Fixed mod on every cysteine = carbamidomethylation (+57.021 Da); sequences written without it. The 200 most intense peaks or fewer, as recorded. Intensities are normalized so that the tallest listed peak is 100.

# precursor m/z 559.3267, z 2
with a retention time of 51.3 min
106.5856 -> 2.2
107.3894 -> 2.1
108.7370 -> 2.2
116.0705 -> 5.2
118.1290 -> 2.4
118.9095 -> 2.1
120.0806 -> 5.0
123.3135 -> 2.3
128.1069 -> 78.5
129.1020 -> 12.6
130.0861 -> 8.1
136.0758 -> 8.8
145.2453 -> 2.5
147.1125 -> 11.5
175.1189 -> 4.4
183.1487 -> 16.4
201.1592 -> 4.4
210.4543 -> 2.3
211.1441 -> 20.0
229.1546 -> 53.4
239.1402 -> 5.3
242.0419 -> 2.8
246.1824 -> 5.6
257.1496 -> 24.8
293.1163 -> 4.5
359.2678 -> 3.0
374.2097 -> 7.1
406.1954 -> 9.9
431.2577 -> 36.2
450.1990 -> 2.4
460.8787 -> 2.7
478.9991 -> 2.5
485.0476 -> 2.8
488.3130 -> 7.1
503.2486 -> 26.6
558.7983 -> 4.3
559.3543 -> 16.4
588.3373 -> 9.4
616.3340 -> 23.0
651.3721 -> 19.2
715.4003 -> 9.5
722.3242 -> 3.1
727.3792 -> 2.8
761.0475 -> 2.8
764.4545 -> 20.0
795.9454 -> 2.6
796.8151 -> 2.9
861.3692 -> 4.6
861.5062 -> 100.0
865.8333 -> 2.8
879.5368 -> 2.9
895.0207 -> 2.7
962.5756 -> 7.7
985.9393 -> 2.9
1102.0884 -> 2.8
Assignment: (ac)-LTPLYELVK
Confidence: 0.99
Chemical formula: C54H88N10O15; Intensity explained: 80%; Source protein: Complement component C7 (C7, P10643); Protein's organism: Homo sapiens; Measured neutral mass: 1116.639 Da; Residues the ladder does not order: L1-T2
Peak annotations: 128.1069 a1; 129.1020 y1-H2O; 130.0861 y1-NH3; 136.0758 imm(Y); 147.1125 y1; 183.1487 int PL-CO; 211.1441 int PL; 229.1546 a2; 239.1402 b2-H2O; 246.1824 y2; 257.1496 b2; 359.2678 y3; 374.2097 int PLY; 406.1954 int LYE; 431.2577 y7 2+; 488.3130 y4; 503.2486 int PLYE; 616.3340 int PLYEL; 651.3721 y5; 715.4003 int PLYELV; 764.4545 y6; 861.5062 y7

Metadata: Sample source (organism): Homo sapiens. Proteins were subjected to digestion with trypsin. Peptide fragmentation: HCD.